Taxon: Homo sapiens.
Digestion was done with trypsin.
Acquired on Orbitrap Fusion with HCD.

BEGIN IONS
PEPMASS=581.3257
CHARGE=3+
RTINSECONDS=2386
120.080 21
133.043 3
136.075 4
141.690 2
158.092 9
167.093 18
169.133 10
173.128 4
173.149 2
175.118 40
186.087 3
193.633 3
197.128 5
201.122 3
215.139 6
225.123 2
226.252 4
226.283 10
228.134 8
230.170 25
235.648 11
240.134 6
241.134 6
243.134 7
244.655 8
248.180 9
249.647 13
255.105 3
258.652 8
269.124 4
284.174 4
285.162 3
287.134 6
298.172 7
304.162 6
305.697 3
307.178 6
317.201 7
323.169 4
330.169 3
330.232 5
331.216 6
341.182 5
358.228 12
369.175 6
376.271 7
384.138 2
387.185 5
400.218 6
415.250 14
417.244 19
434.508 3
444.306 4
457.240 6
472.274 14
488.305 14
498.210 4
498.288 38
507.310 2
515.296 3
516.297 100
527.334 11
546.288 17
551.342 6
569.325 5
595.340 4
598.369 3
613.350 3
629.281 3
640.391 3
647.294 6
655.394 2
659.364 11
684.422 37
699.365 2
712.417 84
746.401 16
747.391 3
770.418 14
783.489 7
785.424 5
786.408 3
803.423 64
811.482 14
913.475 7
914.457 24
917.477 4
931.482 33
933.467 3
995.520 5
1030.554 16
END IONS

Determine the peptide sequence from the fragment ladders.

The precursor at m/z 581.3257 with charge 3+ has a neutral mass of 1740.955 Da.

Take water plus a proton (19.018) as the start and read the y series from the C-terminus:
y1 175.118: +156.100 = R
y2 304.162: +129.044 = E
y3 417.244: +113.082 = L/I
y4 546.288: +129.044 = E
y5 659.364: +113.076 = L/I
y6 746.401: +87.037 = S
y7 803.423: +57.022 = G
y8 931.482: +128.059 = Q
y9 1030.554: +99.072 = V
From the final y ion to the whole peptide (MH+): 711.41 = a stretch that the mass alone does not identify

b series, read from the N-terminus, starting from a proton (1.007):
b1 358.228: +357.221 = Q with the terminal +229.16
b2 415.250: +57.022 = G
b3 516.297: +101.047 = T
b4 613.350: +97.053 = P
b5 712.417: +99.067 = V
b6 811.482: +99.065 = V

The peptide in the match is (+229.16)-QGTPVVQGSLELER, at 1740.957 Da by calculation. Note that the steps do not separate L from I.

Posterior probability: 0.99
Peak annotations: [(516.297, "b3"), (712.417, "b5"), (803.423, "y7"), (175.118, "y1"), (498.288, "b3-H2O"), (684.422, "a5"), (931.482, "y8"), (230.170, "cleaved tag"), (914.457, "y8-NH3"), (417.244, "y3"), (546.288, "y4"), (1030.554, "y9"), (746.401, "y6"), (488.305, "a3"), (415.250, "b2"), (811.482, "b6"), (358.228, "b1"), (659.364, "y5"), (169.133, "internal PV-CO"), (158.092, "y1-NH3"), (228.134, "internal VQ"), (243.134, "internal LE"), (783.489, "a6"), (913.475, "y8-H2O"), (457.240, "y8-H2O++"), (287.134, "y2-NH3"), (215.139, "internal LE-CO"), (400.218, "y3-NH3"), (304.162, "y2"), (197.128, "internal PV"), (387.185, "internal GSLE"), (330.232, "a1"), (173.128, "internal SL-CO"), (595.340, "b4-H2O"), (613.350, "b4"), (201.122, "internal SL"), (186.087, "internal QG"), (225.123, "internal LE-H2O")]